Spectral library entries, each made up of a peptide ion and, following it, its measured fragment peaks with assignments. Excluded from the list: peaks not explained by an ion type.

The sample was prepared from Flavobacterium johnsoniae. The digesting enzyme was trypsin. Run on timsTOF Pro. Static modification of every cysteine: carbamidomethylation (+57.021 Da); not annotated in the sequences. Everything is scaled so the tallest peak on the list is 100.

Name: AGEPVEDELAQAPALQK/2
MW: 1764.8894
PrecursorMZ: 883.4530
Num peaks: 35
275.168 3 y2
326.171 2 EPV internal
355.159 3 b4
388.255 4 y3
410.239 3 PALQ internal
441.197 4 PVED internal
454.230 11 b5
556.343 42 y5
570.237 3 PVEDE internal
583.271 11 b6
627.382 28 y6
680.284 3 b7-H2O
698.300 6 b7
738.421 3 y7-NH3
755.440 15 y7
809.323 2 b8-H2O
809.445 2 y8-NH3
826.477 23 y8
827.339 7 b8
874.440 4 precursor-H2O(2+)
912.426 1 a9
939.559 10 y9
940.425 11 b9
1011.464 8 b10
1068.603 5 y10
1139.521 7 b11
1183.636 10 y11
1210.555 11 b12
1312.674 7 y12
1411.739 1 y13
1490.781 5 y14-H2O
1508.799 63 y14
1619.835 2 y15-H2O
1637.836 6 y15
1765.899 100 precursor
Probability correct: 99%

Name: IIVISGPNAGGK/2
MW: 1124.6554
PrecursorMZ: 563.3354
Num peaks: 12
227.175 12 b2
261.157 4 y3
300.192 4 VIS internal
326.242 18 b3
400.717 3 y9(2+)
543.293 12 y6
600.306 52 y7
669.326 2 y8-H2O
687.344 100 y8
800.425 57 y9
881.484 4 y10-H2O
899.490 74 y10
Probability correct: 99%